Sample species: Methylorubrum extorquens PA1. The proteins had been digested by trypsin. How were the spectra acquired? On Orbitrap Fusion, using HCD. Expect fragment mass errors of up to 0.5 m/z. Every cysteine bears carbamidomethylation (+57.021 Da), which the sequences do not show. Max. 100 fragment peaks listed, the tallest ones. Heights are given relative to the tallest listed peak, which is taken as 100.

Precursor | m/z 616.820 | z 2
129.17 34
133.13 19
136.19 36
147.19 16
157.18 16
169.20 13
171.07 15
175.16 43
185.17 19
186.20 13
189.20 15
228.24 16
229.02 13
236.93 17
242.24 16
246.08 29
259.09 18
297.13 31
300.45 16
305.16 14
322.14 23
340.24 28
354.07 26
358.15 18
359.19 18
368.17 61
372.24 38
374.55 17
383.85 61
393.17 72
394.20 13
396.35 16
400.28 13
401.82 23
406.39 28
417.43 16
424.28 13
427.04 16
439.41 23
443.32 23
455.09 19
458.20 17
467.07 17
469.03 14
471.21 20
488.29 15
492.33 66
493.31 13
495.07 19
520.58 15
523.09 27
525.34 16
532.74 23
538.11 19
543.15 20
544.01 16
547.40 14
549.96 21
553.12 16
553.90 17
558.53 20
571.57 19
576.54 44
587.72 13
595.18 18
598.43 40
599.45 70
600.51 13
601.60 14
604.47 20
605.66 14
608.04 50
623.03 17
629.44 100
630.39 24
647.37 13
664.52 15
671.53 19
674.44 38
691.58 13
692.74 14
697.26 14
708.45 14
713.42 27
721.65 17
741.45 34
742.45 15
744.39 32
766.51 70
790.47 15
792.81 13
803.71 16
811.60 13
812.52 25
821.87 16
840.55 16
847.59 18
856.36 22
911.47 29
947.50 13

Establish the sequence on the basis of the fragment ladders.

For precursor m/z 616.820 and charge 2+: neutral mass 1231.625 Da.

y series, reading in from the C-terminus, initial value water plus a proton (19.018):
y1 175.16: +156.14 = R
y2 322.14: +146.98 = F
y3 393.17: +71.03 = A
y4 492.33: +99.16 = V
y5 629.44: +137.11 = H
y6 766.51: +137.07 = H
Subtracting the last y ion from MH+: 466.12 = a stretch that the mass alone does not identify

With a proton (1.007) as the starting point, the b ladder from the N-terminus reads:
b2 169.20: +168.19 = tentatively A + P, order unknown
b 297.13: +127.93 = tentatively K/Q, or A + G, order unknown
b 368.17: +71.04 = A
b 741.45: +373.28 = a stretch that the mass alone does not identify
b 911.47: +170.02 = tentatively A + V, or G + L/I, order unknown
Going from the last b ion to the whole peptide (MH+ minus water): 303.15 = tentatively F + R, or M(+15.99) + R, order unknown

Joining the ladders at b 368.17 and y 766.51: 98.96 = V

Result: <gap 168.19><gap 127.93>AVHHVAFR, incomplete where a mass is shown.

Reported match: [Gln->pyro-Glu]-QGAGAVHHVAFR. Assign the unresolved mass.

168.19: [Gln->pyro-Glu]-QG, 168.053 by calculation
127.93: AG, 128.059 by calculation
Whole peptide: calculated 1231.621 Da, measured 1231.625.

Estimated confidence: confident
Annotation: y1 at 175.16, y2 at 322.14, y3 at 393.17, y4 at 492.33, y5 at 629.44, y6 at 766.51, y6++ at 383.85, b2 at 169.20, b4 at 297.13, b5 at 368.17, b8 at 741.45, b10 at 911.47, y1-H2O at 157.18, y2-NH3 at 305.16, a5 at 340.24, precursor-H2O++ at 608.04, y3 iso1 at 394.20, y4 iso1 at 493.31, y5 iso1 at 630.39, b8 iso1 at 742.45